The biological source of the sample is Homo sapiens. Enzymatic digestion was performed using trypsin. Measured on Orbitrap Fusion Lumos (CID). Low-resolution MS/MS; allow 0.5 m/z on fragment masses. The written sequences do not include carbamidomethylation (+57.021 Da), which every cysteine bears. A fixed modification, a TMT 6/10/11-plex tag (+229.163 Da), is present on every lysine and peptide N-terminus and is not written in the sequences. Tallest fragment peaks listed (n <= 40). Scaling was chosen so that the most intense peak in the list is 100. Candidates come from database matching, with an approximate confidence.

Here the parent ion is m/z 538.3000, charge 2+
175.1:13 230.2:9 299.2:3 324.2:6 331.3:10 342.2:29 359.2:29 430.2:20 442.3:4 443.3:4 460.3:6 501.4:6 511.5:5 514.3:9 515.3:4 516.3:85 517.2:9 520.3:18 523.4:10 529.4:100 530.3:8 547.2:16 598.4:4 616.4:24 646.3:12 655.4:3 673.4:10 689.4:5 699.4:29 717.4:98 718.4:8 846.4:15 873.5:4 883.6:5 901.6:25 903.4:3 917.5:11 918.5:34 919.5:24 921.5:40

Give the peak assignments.
y1 (175.1), y4 (460.3), y5 (547.2), y6 (646.3), y7 (717.4), b2 (430.2), b4 (616.4), b7 (901.6), y3-NH3 (342.2), y4-H2O (442.3), b4-H2O (598.4), a1 (331.3), a3 (501.4), a5 (689.4), a7 (873.5), y3 or b1 (359.2), b5-H2O or y7-H2O (699.4), y7 M+1 (718.4)

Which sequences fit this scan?
EAVSTPSR, near certain, 99%